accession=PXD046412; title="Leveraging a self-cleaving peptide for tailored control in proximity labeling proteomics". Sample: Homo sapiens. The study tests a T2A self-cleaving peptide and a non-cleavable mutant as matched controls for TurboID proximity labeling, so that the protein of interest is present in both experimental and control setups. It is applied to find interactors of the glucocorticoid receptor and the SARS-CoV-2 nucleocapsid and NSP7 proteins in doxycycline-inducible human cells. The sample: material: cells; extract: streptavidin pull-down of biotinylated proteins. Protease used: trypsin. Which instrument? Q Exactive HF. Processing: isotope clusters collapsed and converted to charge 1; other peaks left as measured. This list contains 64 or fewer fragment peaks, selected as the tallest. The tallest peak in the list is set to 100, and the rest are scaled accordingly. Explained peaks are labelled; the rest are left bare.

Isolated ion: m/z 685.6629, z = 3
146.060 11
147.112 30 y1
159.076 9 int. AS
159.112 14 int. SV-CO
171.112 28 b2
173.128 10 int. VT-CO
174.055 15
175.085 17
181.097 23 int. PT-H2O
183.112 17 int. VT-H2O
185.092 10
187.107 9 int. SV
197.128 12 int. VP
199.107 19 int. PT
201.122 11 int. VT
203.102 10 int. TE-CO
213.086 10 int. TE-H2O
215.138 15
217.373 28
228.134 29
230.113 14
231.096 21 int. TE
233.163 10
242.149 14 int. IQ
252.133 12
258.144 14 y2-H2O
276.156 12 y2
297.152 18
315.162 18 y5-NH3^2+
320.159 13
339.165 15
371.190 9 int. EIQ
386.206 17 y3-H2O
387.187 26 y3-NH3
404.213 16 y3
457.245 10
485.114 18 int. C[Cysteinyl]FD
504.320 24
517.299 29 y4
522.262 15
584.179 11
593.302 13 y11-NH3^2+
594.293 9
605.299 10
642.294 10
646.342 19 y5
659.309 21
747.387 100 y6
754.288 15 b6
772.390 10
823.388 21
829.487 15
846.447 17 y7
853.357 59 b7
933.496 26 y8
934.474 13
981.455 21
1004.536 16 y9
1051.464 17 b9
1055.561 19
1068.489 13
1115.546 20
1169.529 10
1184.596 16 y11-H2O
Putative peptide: LGVC[Cysteinyl]FDVPTASVTEIQEK
Probability: 0.85
Theoretical neutral mass: 2053.9700 Da | Matched intensity: 60% | Cleavages seen: 12 of 17 | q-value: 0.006 | Protein: Nucleolar RNA helicase 2 (DDX21, Q9NR30) | Residues: 679-696 | Protein's organism: Homo sapiens | Measured neutral mass: 2053.967 Da | Order taken from the database: L1-G2, V3-D6, P8-T9